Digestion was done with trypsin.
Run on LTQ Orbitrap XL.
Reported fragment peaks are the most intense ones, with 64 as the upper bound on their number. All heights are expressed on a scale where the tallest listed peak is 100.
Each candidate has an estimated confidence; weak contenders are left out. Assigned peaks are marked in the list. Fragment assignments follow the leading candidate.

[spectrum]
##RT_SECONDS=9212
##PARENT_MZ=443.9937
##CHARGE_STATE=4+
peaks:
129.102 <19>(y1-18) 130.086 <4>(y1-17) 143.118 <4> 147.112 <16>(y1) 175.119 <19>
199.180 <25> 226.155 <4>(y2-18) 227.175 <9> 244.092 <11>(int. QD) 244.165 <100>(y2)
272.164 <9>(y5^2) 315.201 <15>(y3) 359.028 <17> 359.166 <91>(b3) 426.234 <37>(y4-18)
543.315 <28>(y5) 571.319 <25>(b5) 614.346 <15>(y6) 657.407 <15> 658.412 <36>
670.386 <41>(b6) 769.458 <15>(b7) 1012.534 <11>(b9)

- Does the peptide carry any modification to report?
  Modifications to report: none.

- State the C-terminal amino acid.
  Lysine, written K.

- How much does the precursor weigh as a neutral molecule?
  Neutral mass: 1771.946 Da; formula: (m/z − 1.00728) × 4.

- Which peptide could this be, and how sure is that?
  SDRLVVVQDFAVEAPK
Assignment confidence: 99%